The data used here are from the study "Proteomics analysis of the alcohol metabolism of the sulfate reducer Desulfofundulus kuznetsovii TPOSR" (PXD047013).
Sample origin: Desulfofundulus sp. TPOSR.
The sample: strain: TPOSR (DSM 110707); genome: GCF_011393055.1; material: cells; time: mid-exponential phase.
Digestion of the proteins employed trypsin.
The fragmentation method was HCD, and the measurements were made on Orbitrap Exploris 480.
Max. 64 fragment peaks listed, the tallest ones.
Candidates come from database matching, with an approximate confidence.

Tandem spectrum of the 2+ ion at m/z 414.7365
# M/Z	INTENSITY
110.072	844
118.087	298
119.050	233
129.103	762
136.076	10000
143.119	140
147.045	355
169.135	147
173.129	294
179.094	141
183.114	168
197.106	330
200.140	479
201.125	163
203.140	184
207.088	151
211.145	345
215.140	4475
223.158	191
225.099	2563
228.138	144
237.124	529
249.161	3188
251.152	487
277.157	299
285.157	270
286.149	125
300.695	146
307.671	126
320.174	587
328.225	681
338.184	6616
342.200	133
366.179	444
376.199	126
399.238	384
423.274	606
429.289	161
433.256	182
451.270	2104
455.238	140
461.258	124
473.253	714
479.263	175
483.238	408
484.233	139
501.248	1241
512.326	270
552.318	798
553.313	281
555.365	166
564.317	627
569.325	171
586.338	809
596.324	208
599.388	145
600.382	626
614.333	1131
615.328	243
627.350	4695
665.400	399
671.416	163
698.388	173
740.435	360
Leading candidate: YLSHLPV 95%
Formula: C40H61N9O10 | Monoisotopic mass: 827.4541 Da | Precursor error: +5.2 ppm | Explained intensity: 74% | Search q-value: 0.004 | Specificity: one end was not made by the enzyme | Order not fixed by the main ion series: S3-H4
Assignments:
118.087,y1
215.140,y2
328.225,y3
552.318,y5
665.400,y6
277.157,b2
501.248,b4
614.333,b5
307.671,b5 2+
483.238,b4-H2O
596.324,b5-H2O
249.161,a2
473.253,a4
586.338,a5
173.129,int(LS-CO)
183.114,int(LS-H2O)
197.106,int(SH-CO)
201.125,int(LS)
207.088,int(SH-H2O)
211.145,int(LP)
223.158,int(HL-CO)
225.099,int(SH)
251.152,int(HL)
320.174,int(LSH-H2O)
338.184,int(LSH)
451.270,int(LSHL)
110.072,immonium H
136.076,immonium Y